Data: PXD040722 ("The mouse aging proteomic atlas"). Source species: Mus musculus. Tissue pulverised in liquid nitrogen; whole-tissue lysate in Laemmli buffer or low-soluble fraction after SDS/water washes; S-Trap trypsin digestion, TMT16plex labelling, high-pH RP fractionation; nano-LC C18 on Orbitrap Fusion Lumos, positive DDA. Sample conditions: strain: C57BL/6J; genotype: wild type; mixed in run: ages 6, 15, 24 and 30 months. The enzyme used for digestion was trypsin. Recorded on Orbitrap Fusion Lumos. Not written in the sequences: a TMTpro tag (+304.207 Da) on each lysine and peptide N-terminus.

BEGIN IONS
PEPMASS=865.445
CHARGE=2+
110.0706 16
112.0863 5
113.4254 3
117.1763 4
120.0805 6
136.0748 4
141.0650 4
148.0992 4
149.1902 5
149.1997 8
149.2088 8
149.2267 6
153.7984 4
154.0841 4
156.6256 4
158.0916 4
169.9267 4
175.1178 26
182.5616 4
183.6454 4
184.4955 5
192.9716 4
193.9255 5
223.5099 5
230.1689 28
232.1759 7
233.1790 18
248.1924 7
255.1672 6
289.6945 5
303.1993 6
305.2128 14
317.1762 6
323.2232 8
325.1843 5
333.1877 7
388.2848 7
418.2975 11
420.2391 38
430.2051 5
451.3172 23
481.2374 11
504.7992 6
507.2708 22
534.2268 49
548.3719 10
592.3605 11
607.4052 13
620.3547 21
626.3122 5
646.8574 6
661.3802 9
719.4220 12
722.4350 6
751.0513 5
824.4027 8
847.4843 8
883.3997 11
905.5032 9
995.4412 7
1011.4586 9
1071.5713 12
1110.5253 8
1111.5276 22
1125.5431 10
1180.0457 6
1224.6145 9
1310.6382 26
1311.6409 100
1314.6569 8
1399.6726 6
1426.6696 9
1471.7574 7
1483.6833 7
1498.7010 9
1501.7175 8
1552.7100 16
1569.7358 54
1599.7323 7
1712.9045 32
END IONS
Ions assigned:
534.2268,y4-17
420.2391,b1
175.1178,y1
1310.6382,y11
507.2708,b2
620.3547,b3
305.2128,tag ion
719.4220,b4
883.3997,y7
592.3605,a3
1011.4586,y8
847.4843,b5
1110.5253,y9
333.1877,y3
120.0805,immonium F
112.0863,immonium R-17
158.0916,y1-17
Possible sequences:
1. DSIVQGFQW[Dioxidation]GTR (85%)
PTMs: dioxidation on W9 | Elemental formula: C70[13C]7H117N19[15N]2O24 | Theoretical neutral mass: 1728.8756 Da | Matched intensity: 30% | Bonds covered: 7 of 11 | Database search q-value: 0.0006 | Protein: 116 kDa U5 small nuclear ribonucleoprotein component (Eftud2, O08810) | Precursor neutral mass: 1728.875 Da | Order not fixed by the main ion series: G6-W9, G10-T11